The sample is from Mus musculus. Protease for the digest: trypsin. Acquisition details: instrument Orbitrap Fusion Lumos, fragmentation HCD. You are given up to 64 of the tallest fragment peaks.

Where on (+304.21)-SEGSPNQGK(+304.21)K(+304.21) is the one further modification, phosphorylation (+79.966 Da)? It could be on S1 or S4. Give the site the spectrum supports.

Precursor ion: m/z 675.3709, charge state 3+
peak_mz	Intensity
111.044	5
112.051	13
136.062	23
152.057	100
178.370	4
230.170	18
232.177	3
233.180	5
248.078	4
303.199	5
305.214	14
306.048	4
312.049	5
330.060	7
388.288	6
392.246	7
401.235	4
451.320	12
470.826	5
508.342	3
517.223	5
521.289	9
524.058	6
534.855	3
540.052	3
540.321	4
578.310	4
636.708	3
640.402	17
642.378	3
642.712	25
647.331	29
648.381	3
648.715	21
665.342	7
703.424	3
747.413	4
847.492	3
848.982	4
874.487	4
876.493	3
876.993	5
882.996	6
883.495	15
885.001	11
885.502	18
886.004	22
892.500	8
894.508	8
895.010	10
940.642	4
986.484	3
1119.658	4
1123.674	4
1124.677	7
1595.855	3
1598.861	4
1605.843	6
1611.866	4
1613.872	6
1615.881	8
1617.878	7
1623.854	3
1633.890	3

A fit to b1 at 392.246, b2 at 521.289 and b3 at 578.310 is obtained with S4 and not with S1. The residue carrying it is S4: (+304.21)-SEGS(+79.97)PNQGK(+304.21)K(+304.21).

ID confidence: firm, 99%
Ion assignments: cleaved tag 305.214, b1 392.246, y1 451.320, y3++ 470.826, b2 521.289, y4++ 534.855, b3 578.310, y6++ 640.402, precursor-H3PO4+++ 642.712, b4-H3PO4 647.331, y8-H3PO4++ 703.424, y3 940.642, b7-H3PO4 986.484